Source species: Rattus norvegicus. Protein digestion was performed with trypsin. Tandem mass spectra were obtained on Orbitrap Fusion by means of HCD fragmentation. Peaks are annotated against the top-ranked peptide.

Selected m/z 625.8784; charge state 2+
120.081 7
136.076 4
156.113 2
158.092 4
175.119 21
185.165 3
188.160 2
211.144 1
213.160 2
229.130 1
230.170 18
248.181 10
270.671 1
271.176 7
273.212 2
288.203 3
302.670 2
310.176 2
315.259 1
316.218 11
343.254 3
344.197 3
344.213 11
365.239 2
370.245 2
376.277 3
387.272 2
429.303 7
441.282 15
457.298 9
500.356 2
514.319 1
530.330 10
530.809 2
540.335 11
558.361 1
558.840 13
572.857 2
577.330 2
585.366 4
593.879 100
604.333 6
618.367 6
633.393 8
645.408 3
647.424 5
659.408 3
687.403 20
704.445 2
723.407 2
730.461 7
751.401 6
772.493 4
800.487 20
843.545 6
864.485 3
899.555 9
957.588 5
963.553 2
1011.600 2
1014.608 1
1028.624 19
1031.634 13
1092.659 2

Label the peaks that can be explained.
120.081 (immonium F) | 158.092 (y1-NH3+) | 175.119 (y1+) | 230.170 (cleaved tag) | 271.176 (y2-NH3+) | 288.203 (y2+) | 316.218 (a1+) | 344.213 (b1+) | 370.245 (y3-NH3+) | 387.272 (y3+) | 429.303 (a2+) | 457.298 (b2+) | 500.356 (y4+) | 540.335 (b3-CH4SO+) | 593.879 (parent-CH4SO++) | 604.333 (b3+) | 647.424 (y5+) | 687.403 (b4-CH4SO+) | 723.407 (a4+) | 730.461 (y6-CH4SO+) | 751.401 (b4+) | 800.487 (b5-CH4SO+) | 843.545 (y7-CH4SO+) | 864.485 (b5+) | 899.555 (b6-CH4SO+) | 963.553 (b6+)

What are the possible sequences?
[TMT6plex]-NLM[Oxidation]FLVLR [99%]

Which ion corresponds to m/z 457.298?
Ion b2+ is the peak at m/z 457.298: the first 2 residues (NL), charge 1+.

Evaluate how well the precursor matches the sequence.
That is an error of +0.2 ppm, since the calculated m/z is 625.8783.

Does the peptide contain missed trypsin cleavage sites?
It has none.

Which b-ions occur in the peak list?
b1, b2, b3, b4, b5 and b6.